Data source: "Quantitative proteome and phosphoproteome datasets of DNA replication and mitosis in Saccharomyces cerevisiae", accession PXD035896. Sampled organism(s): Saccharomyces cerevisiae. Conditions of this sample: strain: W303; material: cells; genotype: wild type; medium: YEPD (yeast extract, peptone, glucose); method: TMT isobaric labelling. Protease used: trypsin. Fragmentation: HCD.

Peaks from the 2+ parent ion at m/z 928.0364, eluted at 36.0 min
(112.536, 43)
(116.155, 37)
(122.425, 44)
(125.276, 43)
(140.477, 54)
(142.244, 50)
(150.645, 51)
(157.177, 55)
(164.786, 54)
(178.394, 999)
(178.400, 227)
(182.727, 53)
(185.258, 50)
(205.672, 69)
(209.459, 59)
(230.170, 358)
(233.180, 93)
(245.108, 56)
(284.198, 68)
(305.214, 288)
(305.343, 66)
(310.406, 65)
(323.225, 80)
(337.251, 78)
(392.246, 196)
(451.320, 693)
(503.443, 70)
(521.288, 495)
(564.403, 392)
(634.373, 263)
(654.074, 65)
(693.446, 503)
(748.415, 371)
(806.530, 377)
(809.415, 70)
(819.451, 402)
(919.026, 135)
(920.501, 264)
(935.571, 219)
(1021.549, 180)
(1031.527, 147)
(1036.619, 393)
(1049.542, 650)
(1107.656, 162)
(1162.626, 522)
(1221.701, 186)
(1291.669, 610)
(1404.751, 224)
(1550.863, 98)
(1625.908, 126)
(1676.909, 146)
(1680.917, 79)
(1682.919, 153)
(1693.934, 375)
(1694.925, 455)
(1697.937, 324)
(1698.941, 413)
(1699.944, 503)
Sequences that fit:
1. [TMTpro]-SELNATEIELK[TMTpro]	firm
Mods: a TMTpro tag on the N-terminus and a TMTpro tag on K11
Monoisotopic mass: 1854.0595 Da
Error: -0.7 ppm
Explained intensity: 58%
Bonds covered: 10 of 10
Protein's organism: Saccharomyces cerevisiae
Peak identities: 305.214 tag ion, 392.246 b1+, 451.320 y1+, 521.288 b2+, 564.403 y2+, 634.373 b3+, 693.446 y3+, 748.415 b4+, 806.530 y4+, 819.451 b5+, 919.026 prec-H2O++, 920.501 b6+, 935.571 y5+, 1021.549 a7+, 1031.527 b7-H2O+, 1036.619 y6+, 1049.542 b7+, 1107.656 y7+, 1162.626 b8+, 1221.701 y8+, 1291.669 b9+, 1404.751 b10+